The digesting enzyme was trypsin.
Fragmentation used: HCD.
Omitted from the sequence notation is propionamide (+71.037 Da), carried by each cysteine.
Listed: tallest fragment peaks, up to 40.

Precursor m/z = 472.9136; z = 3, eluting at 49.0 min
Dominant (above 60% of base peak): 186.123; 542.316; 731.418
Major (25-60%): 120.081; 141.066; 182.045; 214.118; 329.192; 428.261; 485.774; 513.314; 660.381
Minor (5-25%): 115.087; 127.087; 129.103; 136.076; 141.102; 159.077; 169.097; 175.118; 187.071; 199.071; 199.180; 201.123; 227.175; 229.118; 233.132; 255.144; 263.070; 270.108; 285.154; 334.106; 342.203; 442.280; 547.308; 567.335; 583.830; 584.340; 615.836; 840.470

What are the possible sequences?
ADM(+15.99)LDSALVRPGR - 99%

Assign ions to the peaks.
a2 (159.08), y1 (175.12), b2 (187.07), b3-CH4SO (270.11), y3 (329.19), b3 (334.11), y8++ (428.26), y9++ (485.77), y10++ (542.32), y5-NH3 (567.34), y11-CH4SO++ (583.83), y11++ (615.84)

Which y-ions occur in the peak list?
y1, y3, y8, y9, y10 and y11.

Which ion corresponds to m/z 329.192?
Assignment for m/z 329.192: y3, i.e. the last 3 residues (PGR), charge 1+.

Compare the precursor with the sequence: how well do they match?
The theoretical m/z is 472.9136, which gives an error of -0.1 ppm.